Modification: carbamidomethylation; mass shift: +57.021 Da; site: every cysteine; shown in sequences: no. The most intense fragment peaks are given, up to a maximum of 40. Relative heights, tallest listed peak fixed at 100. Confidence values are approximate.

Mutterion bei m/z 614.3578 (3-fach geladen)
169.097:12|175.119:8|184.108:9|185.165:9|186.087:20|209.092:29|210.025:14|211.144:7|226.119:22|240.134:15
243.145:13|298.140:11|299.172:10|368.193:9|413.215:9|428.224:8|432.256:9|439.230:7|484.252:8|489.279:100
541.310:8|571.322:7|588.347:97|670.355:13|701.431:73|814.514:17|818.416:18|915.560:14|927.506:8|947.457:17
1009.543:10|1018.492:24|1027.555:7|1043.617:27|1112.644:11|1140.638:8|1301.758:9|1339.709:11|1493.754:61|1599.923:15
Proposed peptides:
1. NKGQIEKGATIIVGTVGR | 99%
Calculated monoisotopic mass: 1840.0530 Da; Error: -0.8 ppm; Matched intensity: 61%; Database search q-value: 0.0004; Cleavage: one end was not made by the enzyme; Order taken from the database: N1-K2, G3-Q4, G8-A9, T15-G17
Labelled peaks: 175.119 y1; 432.256 y4; 489.279 y5; 588.347 y6; 701.431 y7; 814.514 y8; 915.560 y9; 1043.617 y11; 243.145 b2; 428.224 b4; 541.310 b5; 670.355 b6; 1027.555 b10; 1140.638 b11; 571.322 y6-NH3; 226.119 b2-NH3; 1009.543 b10-H2O; 1112.644 a11; 186.087 internal GQ; 299.172 internal GQI

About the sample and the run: In terms of species, the sample is from Caenorhabditis elegans. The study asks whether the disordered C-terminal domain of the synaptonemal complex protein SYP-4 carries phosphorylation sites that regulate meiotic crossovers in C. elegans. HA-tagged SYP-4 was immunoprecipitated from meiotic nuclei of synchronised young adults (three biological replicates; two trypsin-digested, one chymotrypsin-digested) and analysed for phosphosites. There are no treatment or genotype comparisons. The sample: strain: syp-4::ha(ie29); gfp::cosa-1(meIs8); genotype: HA-tagged SYP-4, GFP-tagged COSA-1; material: meiotic nuclei from germline; time: young adult (48 hours after L1); medium: peptone-enriched nematode growth medium with E. coli OP50; treatment: bait: anti-HA antibody (SYP-4::HA); extract: anti-HA immunoprecipitation, in-gel digestion. The peptides come from proteins digested with chymotrypsin.